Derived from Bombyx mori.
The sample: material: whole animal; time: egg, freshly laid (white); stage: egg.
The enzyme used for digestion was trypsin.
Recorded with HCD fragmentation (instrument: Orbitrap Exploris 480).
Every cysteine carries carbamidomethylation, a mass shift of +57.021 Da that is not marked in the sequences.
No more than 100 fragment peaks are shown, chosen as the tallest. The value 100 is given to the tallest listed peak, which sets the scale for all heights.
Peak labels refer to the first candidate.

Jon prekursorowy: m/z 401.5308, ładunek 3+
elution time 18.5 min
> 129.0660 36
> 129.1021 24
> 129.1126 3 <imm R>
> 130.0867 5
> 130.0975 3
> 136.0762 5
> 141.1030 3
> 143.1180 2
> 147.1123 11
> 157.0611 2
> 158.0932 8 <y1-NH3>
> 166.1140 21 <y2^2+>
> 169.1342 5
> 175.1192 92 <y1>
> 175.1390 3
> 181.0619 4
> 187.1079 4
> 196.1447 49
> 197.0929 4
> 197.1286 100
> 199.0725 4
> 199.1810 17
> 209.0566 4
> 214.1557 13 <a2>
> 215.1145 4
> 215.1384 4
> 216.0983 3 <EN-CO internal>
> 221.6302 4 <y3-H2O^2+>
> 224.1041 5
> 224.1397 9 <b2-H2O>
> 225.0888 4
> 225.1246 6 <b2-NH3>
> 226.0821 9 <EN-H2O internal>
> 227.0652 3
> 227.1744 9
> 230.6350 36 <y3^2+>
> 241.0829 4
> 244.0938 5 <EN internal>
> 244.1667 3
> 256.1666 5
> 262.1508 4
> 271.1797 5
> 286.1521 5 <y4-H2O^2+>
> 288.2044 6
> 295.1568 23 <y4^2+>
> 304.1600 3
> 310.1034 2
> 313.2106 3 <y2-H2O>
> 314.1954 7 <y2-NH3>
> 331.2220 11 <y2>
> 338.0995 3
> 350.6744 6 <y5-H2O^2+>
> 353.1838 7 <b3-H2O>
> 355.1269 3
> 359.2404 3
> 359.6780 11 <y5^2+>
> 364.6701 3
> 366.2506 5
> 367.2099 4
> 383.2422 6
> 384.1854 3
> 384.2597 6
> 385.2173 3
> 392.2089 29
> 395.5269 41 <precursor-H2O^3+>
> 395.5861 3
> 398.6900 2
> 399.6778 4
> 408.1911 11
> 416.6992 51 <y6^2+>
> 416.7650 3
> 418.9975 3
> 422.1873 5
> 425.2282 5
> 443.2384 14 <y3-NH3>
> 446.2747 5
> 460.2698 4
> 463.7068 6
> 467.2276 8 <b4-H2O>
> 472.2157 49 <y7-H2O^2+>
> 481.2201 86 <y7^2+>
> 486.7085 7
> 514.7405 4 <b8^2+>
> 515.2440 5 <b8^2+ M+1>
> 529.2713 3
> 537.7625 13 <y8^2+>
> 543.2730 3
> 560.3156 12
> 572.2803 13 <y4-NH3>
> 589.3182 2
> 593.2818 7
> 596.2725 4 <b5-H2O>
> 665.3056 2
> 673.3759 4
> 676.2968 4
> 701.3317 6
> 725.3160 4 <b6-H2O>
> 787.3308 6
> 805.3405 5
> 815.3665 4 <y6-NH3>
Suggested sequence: QIENEEERR (very strong)
Calculated monoisotopic mass: 1201.5687 Da | Mass error: +1.5 ppm | Matched intensity: 52% | Cleavages seen: 8 of 8 | Protein: MOSC domain-containing protein (692954, A0A8R2RB64) | Location: 299-307 | Measured neutral mass: 1201.571 Da | Order not fixed by the main ion series: none